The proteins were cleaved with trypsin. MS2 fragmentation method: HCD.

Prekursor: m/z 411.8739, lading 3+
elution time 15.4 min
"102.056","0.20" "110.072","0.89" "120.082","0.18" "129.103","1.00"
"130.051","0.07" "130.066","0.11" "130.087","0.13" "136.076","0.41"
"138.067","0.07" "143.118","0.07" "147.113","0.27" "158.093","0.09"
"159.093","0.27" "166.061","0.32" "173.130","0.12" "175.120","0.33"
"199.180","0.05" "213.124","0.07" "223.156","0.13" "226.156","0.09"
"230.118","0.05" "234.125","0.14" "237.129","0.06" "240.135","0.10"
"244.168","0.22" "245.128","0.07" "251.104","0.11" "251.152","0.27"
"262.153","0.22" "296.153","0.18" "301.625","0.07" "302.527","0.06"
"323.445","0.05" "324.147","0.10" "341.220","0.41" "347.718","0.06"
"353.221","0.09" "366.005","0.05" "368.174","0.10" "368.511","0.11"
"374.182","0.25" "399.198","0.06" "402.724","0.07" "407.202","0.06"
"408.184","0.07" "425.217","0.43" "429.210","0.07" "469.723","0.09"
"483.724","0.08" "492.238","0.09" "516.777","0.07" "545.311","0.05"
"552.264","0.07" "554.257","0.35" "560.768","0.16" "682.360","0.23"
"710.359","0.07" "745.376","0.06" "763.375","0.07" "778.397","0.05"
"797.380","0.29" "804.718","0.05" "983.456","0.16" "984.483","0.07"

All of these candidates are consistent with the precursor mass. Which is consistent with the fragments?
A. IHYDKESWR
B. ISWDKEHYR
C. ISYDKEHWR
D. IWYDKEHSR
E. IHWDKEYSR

The answer is IHWDKEYSR, option E. Per candidate, the matched b and y ions number 5 for A, 2 for B, 2 for C, 3 for D and 12 for E.

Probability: 0.99
Explained peaks: 102.056 is imm E | 110.072 is imm H | 136.076 is imm Y | 158.093 is y(1)-NH3 | 159.093 is imm W | 175.120 is y(1) | 223.156 is a(2) | 245.128 is y(2)-NH3 | 251.104 is int. YS | 251.152 is b(2) | 262.153 is y(2) | 296.153 is int. HW-CO | 324.147 is int. HW | 374.182 is y(8) 3+ | 399.198 is y(6) 2+ | 407.202 is y(3)-H2O | 408.184 is y(3)-NH3 | 425.217 is y(3) | 483.724 is y(7)-NH3 2+ | 492.238 is y(7) 2+ | 552.264 is b(4) | 554.257 is y(4) | 560.768 is y(8) 2+ | 682.360 is y(5) | 797.380 is y(6) | 983.456 is y(7)